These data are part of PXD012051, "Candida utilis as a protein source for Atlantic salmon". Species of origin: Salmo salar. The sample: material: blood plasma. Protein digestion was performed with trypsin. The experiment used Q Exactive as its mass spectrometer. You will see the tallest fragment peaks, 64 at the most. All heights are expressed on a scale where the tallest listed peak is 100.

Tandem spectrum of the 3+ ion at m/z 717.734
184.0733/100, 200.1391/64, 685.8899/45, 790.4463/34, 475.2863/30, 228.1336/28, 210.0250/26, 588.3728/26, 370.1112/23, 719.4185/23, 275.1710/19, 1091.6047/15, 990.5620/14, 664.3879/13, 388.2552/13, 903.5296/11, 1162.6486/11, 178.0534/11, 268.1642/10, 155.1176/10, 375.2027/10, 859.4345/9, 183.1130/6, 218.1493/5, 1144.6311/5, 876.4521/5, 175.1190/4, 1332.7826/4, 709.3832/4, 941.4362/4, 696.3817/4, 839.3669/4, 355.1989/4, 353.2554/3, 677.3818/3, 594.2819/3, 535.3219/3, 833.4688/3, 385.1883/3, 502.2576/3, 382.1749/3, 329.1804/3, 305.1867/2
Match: NIFFSPLGIATSLAMLSLGAK (confidence 99%)
Modifications: none | Formula: C100H163N23O27S | Calculated monoisotopic mass: 2150.1809 Da | Intensity explained: 51% | Observed mass: 2150.180 Da | Stretches of unproven order: N1-I2, F4-G8, A14-M15, A20-K21
Assignments: a2 200.1391, y8 790.4463, y5 475.2863, b2 228.1336, y6 588.3728, y3 275.1710, y11 1091.6047, y10 990.5620, y4 388.2552, y9 903.5296, y12 1162.6486, internal PLG 268.1642, b3 375.2027, b8-NH3 859.4345, y2 218.1493, y12-H2O 1144.6311, b8 876.4521, internal SPLG 355.1989, internal FFS 382.1749, internal SLGA 329.1804